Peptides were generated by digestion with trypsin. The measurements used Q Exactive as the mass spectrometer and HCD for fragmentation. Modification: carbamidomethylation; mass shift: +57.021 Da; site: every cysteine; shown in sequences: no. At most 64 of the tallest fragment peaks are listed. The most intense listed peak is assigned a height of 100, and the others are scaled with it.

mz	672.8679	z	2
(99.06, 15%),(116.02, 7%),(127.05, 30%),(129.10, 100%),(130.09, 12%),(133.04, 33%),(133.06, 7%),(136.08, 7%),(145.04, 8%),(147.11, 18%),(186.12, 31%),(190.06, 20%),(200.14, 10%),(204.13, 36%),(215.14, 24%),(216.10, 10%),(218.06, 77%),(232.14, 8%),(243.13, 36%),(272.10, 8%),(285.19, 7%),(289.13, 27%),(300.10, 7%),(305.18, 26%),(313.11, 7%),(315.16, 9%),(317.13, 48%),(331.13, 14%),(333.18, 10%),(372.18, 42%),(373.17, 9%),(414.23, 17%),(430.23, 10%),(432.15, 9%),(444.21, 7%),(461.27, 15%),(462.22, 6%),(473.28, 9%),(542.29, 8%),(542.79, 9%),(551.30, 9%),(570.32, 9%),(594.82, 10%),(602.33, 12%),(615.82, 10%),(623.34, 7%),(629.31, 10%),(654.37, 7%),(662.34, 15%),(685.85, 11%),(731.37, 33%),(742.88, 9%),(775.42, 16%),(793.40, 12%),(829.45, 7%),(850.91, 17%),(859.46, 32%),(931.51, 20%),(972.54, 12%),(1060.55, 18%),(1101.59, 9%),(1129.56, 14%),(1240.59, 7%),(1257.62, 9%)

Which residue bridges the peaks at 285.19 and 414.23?
The two peaks differ by 129.04; this matches glutamate (E), residue mass 129.04.

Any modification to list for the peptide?
The answer is no.

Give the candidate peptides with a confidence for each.
#1 VGKEGVISLEEGK (high)

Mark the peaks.
129.10 -> a2 | 130.09 -> y1-NH3 | 147.11 -> y1 | 186.12 -> y2-H2O | 204.13 -> y2 | 285.19 -> b3 | 315.16 -> y3-H2O | 333.18 -> y3 | 372.18 -> LEE internal | 414.23 -> b4 | 444.21 -> y4-H2O | 462.22 -> y4 | 570.32 -> b6 | 594.82 -> y11++ | 623.34 -> y12++ | 662.34 -> y6 | 775.42 -> y7 | 931.51 -> y9 | 1060.55 -> y10

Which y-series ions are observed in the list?
y1, y2, y3, y4, y6, y7, y9, y10, y11 and y12.

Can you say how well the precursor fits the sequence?
Theoretical m/z = 672.8721, thus error = -6.2 ppm.